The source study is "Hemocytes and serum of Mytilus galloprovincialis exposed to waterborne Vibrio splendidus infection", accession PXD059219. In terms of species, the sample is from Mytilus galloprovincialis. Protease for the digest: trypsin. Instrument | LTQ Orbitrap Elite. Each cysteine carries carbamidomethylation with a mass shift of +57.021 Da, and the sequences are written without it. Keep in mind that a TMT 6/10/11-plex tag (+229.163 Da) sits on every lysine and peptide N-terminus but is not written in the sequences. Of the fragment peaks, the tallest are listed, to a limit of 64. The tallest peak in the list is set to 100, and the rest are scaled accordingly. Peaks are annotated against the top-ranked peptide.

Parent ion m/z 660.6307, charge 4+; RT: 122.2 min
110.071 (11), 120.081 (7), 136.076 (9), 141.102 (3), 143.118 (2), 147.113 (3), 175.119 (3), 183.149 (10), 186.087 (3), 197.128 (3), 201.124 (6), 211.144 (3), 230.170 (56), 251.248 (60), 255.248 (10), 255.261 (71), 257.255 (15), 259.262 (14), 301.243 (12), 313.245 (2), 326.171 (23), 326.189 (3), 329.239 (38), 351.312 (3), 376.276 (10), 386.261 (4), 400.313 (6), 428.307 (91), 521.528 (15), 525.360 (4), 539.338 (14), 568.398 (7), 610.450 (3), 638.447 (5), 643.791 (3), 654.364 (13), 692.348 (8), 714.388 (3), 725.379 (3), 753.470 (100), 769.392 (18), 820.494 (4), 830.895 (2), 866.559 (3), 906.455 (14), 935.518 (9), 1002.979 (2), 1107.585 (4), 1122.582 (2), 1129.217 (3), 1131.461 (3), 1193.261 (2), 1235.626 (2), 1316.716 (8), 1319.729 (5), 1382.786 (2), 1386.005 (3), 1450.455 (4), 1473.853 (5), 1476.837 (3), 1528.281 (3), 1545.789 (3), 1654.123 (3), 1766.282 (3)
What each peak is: 110.071 H immonium, 136.076 Y immonium, 183.149 int. PI-CO, 186.087 int. AN, 197.128 int. VP, 211.144 int. PI, 230.170 tag ion, 301.243 a(1), 326.171 int. PID, 329.239 b(1), 376.276 y(1), 400.313 a(2), 428.307 b(2), 525.360 b(3), 539.338 y(2), 568.398 int. PIK, 610.450 a(4), 638.447 b(4), 654.364 y(3), 725.379 int. KHDD, 753.470 b(5), 769.392 y(4), 820.494 int. PIKHD, 866.559 b(6), 906.455 y(5), 935.518 y(12)-NH3 2+, 1473.853 y(8)
Leading candidate: VVPIDIANDPIKHDDYK [very strong, 99%]
Modifications: only the fixed ones; Calculated monoisotopic mass: 2638.4939 Da; Explained intensity: 62%; Bond coverage: 12 of 16; Protein's organism: Mytilus galloprovincialis; Observed mass: 2638.494 Da